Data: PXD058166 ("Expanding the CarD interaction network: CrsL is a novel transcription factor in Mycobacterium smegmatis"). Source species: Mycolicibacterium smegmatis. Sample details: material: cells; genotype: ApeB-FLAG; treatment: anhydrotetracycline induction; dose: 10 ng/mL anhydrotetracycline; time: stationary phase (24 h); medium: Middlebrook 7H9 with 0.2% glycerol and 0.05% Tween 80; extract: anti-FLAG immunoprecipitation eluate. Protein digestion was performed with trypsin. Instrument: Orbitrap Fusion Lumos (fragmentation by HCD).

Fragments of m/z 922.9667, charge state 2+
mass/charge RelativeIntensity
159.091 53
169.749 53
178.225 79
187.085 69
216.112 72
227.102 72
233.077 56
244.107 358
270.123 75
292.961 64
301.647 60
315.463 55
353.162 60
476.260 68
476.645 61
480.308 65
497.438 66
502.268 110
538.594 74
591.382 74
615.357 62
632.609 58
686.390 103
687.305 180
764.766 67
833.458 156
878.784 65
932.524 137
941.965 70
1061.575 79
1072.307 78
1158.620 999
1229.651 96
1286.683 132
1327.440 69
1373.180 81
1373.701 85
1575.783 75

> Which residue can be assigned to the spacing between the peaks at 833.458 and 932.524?
Gap of 99.066 observed, consistent with residue mass 99.068 for valine (V).

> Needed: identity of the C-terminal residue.
Arginine, i.e. R.

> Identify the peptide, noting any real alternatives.
GWLDSGAPEVFALAQGAR
Reliability: secure

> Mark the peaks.
y11+ = 1158.620; b2+ = 244.107; b7+ = 687.305; y8+ = 833.458; y9+ = 932.524; y13+ = 1286.683; y5+ = 502.268; y7+ = 686.390; y12+ = 1229.651; y14+ = 1373.701; y10+ = 1061.575; a2+ = 216.112; internal-PE = 227.102; y6+ = 615.357; imm W = 159.091

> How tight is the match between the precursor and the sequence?
Referenced to the computed m/z of 922.9681, the error is -1.5 ppm.

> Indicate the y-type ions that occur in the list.
y5, y6, y7, y8, y9, y10, y11, y12, y13 and y14.

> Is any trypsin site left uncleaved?
Count: 0.